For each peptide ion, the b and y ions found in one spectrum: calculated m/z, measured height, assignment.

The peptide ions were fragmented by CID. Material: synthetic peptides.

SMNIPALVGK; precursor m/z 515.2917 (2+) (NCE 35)
584.377: 100 <y6>, 811.504: 55 <y8>, 446.207: 44 <b4>, 333.123: 17 <b3>, 487.324: 17 <y5>, 219.080: 14 <b2>,
826.449: 13 <b8>, 697.461: 12 <y7>, 204.134: 10 <y2>, 303.203: 4 <y3>, 471.776: 3 <y9++>, 406.255: 3 <y8++>,
727.381: 3 <b7>, 416.287: 2 <y4>, 614.297: 1 <b6>, 883.471: 1 <b9>, 543.260: 1 <b5>, 147.113: 1 <y1>,
292.692: 1 <y6++>, 244.166: 1 <y5++>, 349.234: 1 <y7++>, 942.544: 1 <y9>

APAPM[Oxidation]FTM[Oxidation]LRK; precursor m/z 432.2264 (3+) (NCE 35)
563.791: 100 <y9++>, 612.317: 48 <y10++>, 528.272: 41 <y8++>, 169.097: 13 <b2>, 240.134: 5 <b3>, 574.783: 3 <b10++>,
479.746: 1 <y7++>, 406.228: 1 <y6++>, 416.298: 1 <y3>, 484.222: 1 <b5>, 147.113: 1 <y1>, 664.381: 1 <y5>,
303.214: 1 <y2>, 631.291: 1 <b6>, 332.694: 1 <y5++>, 811.449: 1 <y6>, 282.170: 1 <y4++>, 337.187: 1 <b4>,
208.653: 1 <y3++>, 732.339: 1 <b7>, 958.485: 1 <y7>, 1055.538: 1 <y8>, 152.111: 1 <y2++>, 992.458: 1 <b9>,
879.374: 1 <b8>

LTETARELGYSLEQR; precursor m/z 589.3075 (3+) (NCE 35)
776.392: 100 <y13++>, 567.793: 34 <b10++>, 632.336: 27 <y5>, 432.220: 27 <y3>, 711.870: 22 <y12++>, 545.304: 22 <y4>,
852.421: 20 <y7>, 826.916: 17 <y14++>, 457.751: 14 <b8++>, 661.347: 12 <y11++>, 611.309: 11 <b11++>, 795.400: 11 <y6>,
215.139: 10 <b2>, 667.851: 9 <b12++>, 486.261: 9 <b9++>, 303.178: 8 <y2>, 732.372: 7 <b13++>, 398.203: 7 <y6++>,
625.828: 7 <y10++>, 796.402: 7 <b14++>, 971.516: 6 <b9>, 801.410: 6 <b7>, 316.672: 4 <y5++>, 914.494: 3 <b8>,
445.229: 3 <b4>, 426.714: 3 <y7++>, 547.777: 3 <y9++>, 516.266: 3 <b5>, 483.256: 2 <y8++>, 672.367: 2 <b6>,
401.209: 2 <b7++>, 1134.579: 2 <b10>, 344.182: 1 <b3>, 273.156: 1 <y4++>, 175.119: 1 <y1>, 965.505: 1 <y8>,
336.687: 1 <b6++>, 1221.611: 1 <b11>, 1094.548: 1 <y9>, 1334.695: 1 <b12>

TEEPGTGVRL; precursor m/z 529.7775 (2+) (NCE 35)
699.415: 100 <y7>, 360.140: 46 <b3>, 231.098: 37 <b2>, 828.457: 34 <y8>, 414.732: 15 <y8++>, 288.203: 10 <y2>,
444.293: 8 <y4>, 464.230: 8 <b9++>, 350.211: 6 <y7++>, 771.352: 5 <b8>, 615.262: 4 <b6>, 602.362: 3 <y6>,
387.271: 2 <y3>, 545.341: 2 <y5>, 479.254: 1 <y9++>, 514.214: 1 <b5>, 457.193: 1 <b4>, 672.284: 1 <b7>,
301.685: 1 <y6++>, 927.453: 1 <b9>, 957.500: 1 <y9>, 273.174: 1 <y5++>

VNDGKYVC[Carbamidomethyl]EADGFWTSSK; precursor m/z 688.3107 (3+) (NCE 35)
925.407: 100 <y16++>, 927.421: 59 <y8>, 812.394: 52 <y7>, 626.269: 44 <b11++>, 608.304: 43 <y5>, 644.269: 42 <y11++>,
867.893: 33 <y15++>, 982.428: 32 <y17++>, 998.458: 25 <y9>, 422.225: 24 <y4>, 776.394: 22 <b7>, 677.325: 20 <b6>,
568.756: 20 <b10++>, 755.372: 18 <y6>, 728.314: 15 <b13++>, 654.780: 14 <b12++>, 1127.500: 13 <y10>, 915.394: 12 <b16++>,
533.237: 11 <b9++>, 329.146: 10 <b3>, 321.177: 9 <y3>, 499.733: 9 <y9++>, 214.119: 9 <b2>, 514.262: 7 <b5>,
871.878: 6 <b15++>, 468.716: 6 <b8++>, 936.424: 5 <b8>, 234.145: 4 <y2>, 1136.504: 3 <b10>, 1065.467: 3 <b9>,
839.383: 3 <y14++>, 564.254: 3 <y10++>, 386.167: 2 <b4>, 378.190: 2 <y6++>, 464.214: 2 <y8++>, 1251.531: 2 <b11>,
775.335: 1 <y13++>, 1308.552: 1 <b12>, 693.803: 1 <y12++>, 339.166: 1 <b6++>, 1455.621: 1 <b13>, 1287.531: 1 <y11>

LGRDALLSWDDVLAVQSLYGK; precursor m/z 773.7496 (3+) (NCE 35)
978.562: 100 <y9>, 865.478: 93 <y8>, 1058.557: 85 <b19++>, 794.441: 75 <y7>, 671.344: 74 <b12++>, 876.968: 65 <b16++>,
695.372: 57 <y6>, 763.404: 57 <b14++>, 567.314: 54 <y5>, 367.198: 52 <y3>, 920.484: 45 <b17++>, 727.886: 37 <b13++>,
739.446: 33 <b7>, 480.282: 25 <y4>, 812.938: 23 <b15++>, 1087.068: 16 <b20++>, 626.362: 16 <b6>, 747.385: 16 <y13++>,
903.985: 15 <y16++>, 621.809: 15 <b11++>, 826.478: 15 <b8>, 847.443: 14 <y15++>, 1077.630: 14 <y10>, 564.296: 14 <b10++>,
1341.680: 11 <b12>, 939.504: 10 <y17++>, 654.346: 9 <y12++>, 1192.657: 8 <y11>, 513.278: 7 <b5>, 1307.684: 6 <y12>,
1127.584: 5 <b10>, 1103.579: 5 <y20++>, 539.319: 5 <y10++>, 442.241: 5 <b4>, 433.243: 4 <y8++>, 1242.611: 3 <b11>,
327.214: 3 <b3>, 348.190: 3 <y6++>, 284.160: 3 <y5++>, 257.143: 2 <b5++>, 1493.763: 1 <y13>, 370.227: 1 <b7++>,
1624.869: 1 <b15>, 1525.801: 1 <b14>, 1693.880: 1 <y15>, 1752.928: 1 <b16>, 1806.964: 1 <y16>, 221.624: 1 <b4++>

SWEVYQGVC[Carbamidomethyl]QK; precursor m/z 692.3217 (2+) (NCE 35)
882.414: 100 <y7>, 591.292: 85 <y5>, 435.202: 62 <y3>, 981.482: 49 <y8>, 949.441: 49 <b8>, 1110.525: 46 <y9>,
719.350: 42 <y6>, 665.293: 35 <b5>, 502.230: 34 <b4>, 274.119: 33 <b2>, 403.161: 33 <b3>, 793.352: 31 <b6>,
534.270: 16 <y4>, 1237.531: 10 <b10>, 850.373: 10 <b7>, 648.806: 9 <y10++>, 555.766: 8 <y9++>, 1109.472: 8 <b9>,
275.171: 6 <y2>, 441.711: 2 <y7++>, 491.245: 2 <y8++>, 360.179: 1 <y6++>, 296.150: 1 <y5++>, 1296.604: 1 <y10>

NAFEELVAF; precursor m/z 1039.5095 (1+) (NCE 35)
803.393: 100 <b7>, 874.430: 93 <b8>, 704.325: 31 <b6>, 591.241: 5 <b5>, 462.198: 2 <b4>, 854.429: 2 <y7>,
707.361: 1 <y6>, 578.318: 1 <y5>, 449.276: 1 <y4>, 333.156: 1 <b3>, 336.192: 1 <y3>

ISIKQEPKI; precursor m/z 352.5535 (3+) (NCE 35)
471.785: 100 <y8++>, 428.269: 54 <y7++>, 201.123: 12 <b2>, 462.779: 7 <b8++>, 371.727: 4 <y6++>, 357.250: 3 <y3>,
614.351: 1 <y5>, 486.292: 1 <y4>, 314.207: 1 <b3>, 742.446: 1 <y6>, 132.102: 1 <y1>, 260.197: 1 <y2>,
307.679: 1 <y5++>, 442.302: 1 <b4>, 570.361: 1 <b5>, 179.128: 1 <y3++>, 285.684: 1 <b5++>, 699.404: 1 <b6>,
398.732: 1 <b7++>, 221.655: 1 <b4++>

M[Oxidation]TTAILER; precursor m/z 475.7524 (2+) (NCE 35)
702.414: 100 <y6>, 249.090: 73 <b2>, 417.246: 69 <y3>, 601.367: 62 <y5>, 530.330: 39 <y4>, 421.175: 32 <b4>,
304.162: 23 <y2>, 534.259: 19 <b5>, 350.138: 12 <b3>, 803.462: 12 <y7>, 175.119: 8 <y1>, 647.343: 6 <b6>,
776.386: 5 <b7>

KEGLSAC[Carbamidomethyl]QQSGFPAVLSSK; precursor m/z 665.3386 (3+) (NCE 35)
701.419: 100 <y7>, 647.298: 60 <b12++>, 905.509: 48 <y9>, 992.541: 33 <y10>, 351.213: 31 <y7++>, 545.253: 24 <b10++>,
501.737: 20 <b9++>, 848.488: 17 <y8>, 874.409: 14 <b8>, 434.261: 14 <y4>, 746.350: 11 <b7>, 586.320: 11 <b6>,
783.883: 11 <y15++>, 428.250: 11 <b4>, 780.877: 10 <b15++>, 573.764: 10 <b11++>, 837.419: 9 <b16++>, 1293.589: 9 <b12>,
704.848: 9 <y13++>, 604.366: 9 <y6>, 321.177: 8 <y3>, 515.282: 7 <b5>, 624.833: 7 <y12++>, 533.329: 6 <y5>,
1120.600: 6 <y11>, 437.708: 6 <b8++>, 924.451: 5 <b18++>, 1002.467: 5 <b9>, 560.803: 5 <y11++>, 424.747: 4 <y8++>,
933.457: 4 <y18++>, 740.367: 3 <y14++>, 731.343: 3 <b14++>, 880.935: 2 <b17++>, 373.679: 2 <b7++>, 1146.521: 2 <b11>,
234.145: 2 <y2>, 695.825: 2 <b13++>, 258.145: 2 <b2>, 840.425: 2 <y16++>, 453.258: 1 <y9++>, 315.166: 1 <b3>,
1089.499: 1 <b10>, 1408.689: 1 <y13>, 1248.658: 1 <y12>

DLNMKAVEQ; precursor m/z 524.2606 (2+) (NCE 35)
901.445: 100 <b8>, 772.402: 80 <b7>, 466.747: 61 <y8++>, 819.403: 45 <y7>, 474.202: 31 <b4>, 276.119: 26 <y2>,
574.320: 26 <y5>, 705.360: 22 <y6>, 451.226: 22 <b8++>, 673.334: 20 <b6>, 446.225: 18 <y4>, 410.205: 18 <y7++>,
229.118: 18 <b2>, 343.161: 13 <b3>, 602.297: 10 <b5>, 375.187: 6 <y3>, 353.184: 5 <y6++>, 386.705: 4 <b7++>,
932.487: 3 <y8>, 147.076: 1 <y1>, 337.171: 1 <b6++>, 287.663: 1 <y5++>

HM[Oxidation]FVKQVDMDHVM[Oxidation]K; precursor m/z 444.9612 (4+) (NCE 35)
388.675: 100 <y6++>, 501.247: 91 <b8++>, 531.238: 75 <b4>, 544.244: 51 <b13+++>, 624.281: 47 <b10++>, 495.723: 41 <y8++>,
547.260: 37 <y13+++>, 393.217: 36 <y3>, 265.641: 36 <y4++>, 432.170: 29 <b3>, 659.333: 27 <b5>, 530.276: 26 <y4>,
566.768: 25 <b9++>, 559.752: 25 <y9++>, 462.209: 25 <b11+++>, 394.200: 22 <b6++>, 373.504: 22 <y9+++>, 416.202: 21 <y10+++>,
645.302: 20 <y5>, 266.123: 19 <b4++>, 323.155: 19 <y5++>, 692.810: 17 <b11++>, 285.102: 15 <b2>, 498.248: 15 <y12+++>,
742.345: 14 <b12++>, 147.113: 14 <y1>, 294.148: 14 <y2>, 330.170: 11 <b5++>, 776.343: 10 <y6>, 259.453: 8 <y6+++>,
378.181: 8 <b9+++>, 297.795: 8 <y7+++>, 334.501: 8 <b8+++>, 143.054: 6 <b2++>, 220.449: 6 <b5+++>, 891.370: 6 <y7>,
296.158: 5 <b7+++>, 215.772: 4 <y5+++>, 197.112: 4 <y3++>, 263.135: 3 <b6+++>, 673.334: 3 <y11++>, 449.225: 1 <y11+++>,
177.430: 1 <y4+++>, 446.189: 1 <y7++>, 820.386: 1 <y13++>, 990.438: 1 <y8>, 815.862: 1 <b13++>, 886.460: 1 <b7>,
1247.555: 1 <b10>, 1001.487: 1 <b8>

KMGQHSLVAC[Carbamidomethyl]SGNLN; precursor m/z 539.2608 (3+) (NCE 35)
742.361: 100 <b14++>, 685.819: 23 <b13++>, 441.237: 5 <b8++>, 556.771: 5 <b10++>, 476.755: 3 <b9++>, 600.287: 3 <b11++>,
735.309: 2 <y7>, 504.241: 2 <y5>, 744.340: 2 <y14++>, 628.797: 2 <b12++>, 391.703: 2 <b7++>, 246.145: 2 <y2>,
678.820: 1 <y13++>, 360.188: 1 <y3>, 669.314: 1 <b6>, 417.209: 1 <y4>, 834.377: 1 <y8>, 664.272: 1 <y6>,
650.309: 1 <y12++>, 445.223: 1 <b4>, 291.644: 1 <b5++>, 782.398: 1 <b7>, 582.282: 1 <b5>, 881.466: 1 <b8>,
952.503: 1 <b9>, 335.160: 1 <b6++>, 223.115: 1 <b4++>, 260.143: 1 <b2>, 586.280: 1 <y11++>, 947.461: 1 <y9>,
317.164: 1 <b3>, 1171.552: 1 <y11>